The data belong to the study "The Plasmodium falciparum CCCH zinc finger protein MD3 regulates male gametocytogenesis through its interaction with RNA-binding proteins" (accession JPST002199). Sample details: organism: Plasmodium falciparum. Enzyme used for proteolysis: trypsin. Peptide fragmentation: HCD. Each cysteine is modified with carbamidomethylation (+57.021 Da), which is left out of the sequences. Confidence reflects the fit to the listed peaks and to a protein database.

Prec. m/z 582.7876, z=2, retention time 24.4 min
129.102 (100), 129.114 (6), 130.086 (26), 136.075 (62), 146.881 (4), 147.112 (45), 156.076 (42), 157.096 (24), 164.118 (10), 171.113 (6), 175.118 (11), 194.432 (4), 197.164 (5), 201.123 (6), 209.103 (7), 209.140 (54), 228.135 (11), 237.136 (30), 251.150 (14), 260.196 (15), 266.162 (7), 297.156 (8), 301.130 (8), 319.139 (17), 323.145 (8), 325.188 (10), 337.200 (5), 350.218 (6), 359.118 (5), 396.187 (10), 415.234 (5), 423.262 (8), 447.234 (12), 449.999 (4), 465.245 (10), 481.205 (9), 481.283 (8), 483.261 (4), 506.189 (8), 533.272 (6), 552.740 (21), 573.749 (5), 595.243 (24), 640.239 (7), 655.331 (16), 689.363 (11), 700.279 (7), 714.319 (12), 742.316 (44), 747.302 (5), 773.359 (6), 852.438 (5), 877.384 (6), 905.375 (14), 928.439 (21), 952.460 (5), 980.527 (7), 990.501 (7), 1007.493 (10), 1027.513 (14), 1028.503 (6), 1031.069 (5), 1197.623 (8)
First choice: HVEDNFYIK
Probability: 99%
Alternatives: none close
Formula: C54H77N13O16
Error: -0.4 ppm
Bond coverage: 7 of 8
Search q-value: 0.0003
Precursor neutral mass: 1163.561 Da
Matched peaks: [(129.102, "y1-H2O"), (130.086, "y1-NH3"), (136.075, "immonium Y"), (147.112, "y1"), (209.140, "a2"), (237.136, "b2"), (260.196, "y2"), (359.118, "internal EDN"), (423.262, "y3"), (481.205, "b4"), (506.189, "internal EDNF"), (595.243, "b5"), (714.319, "a6"), (742.316, "b6"), (877.384, "a7"), (905.375, "b7"), (928.439, "y7"), (1027.513, "y8")]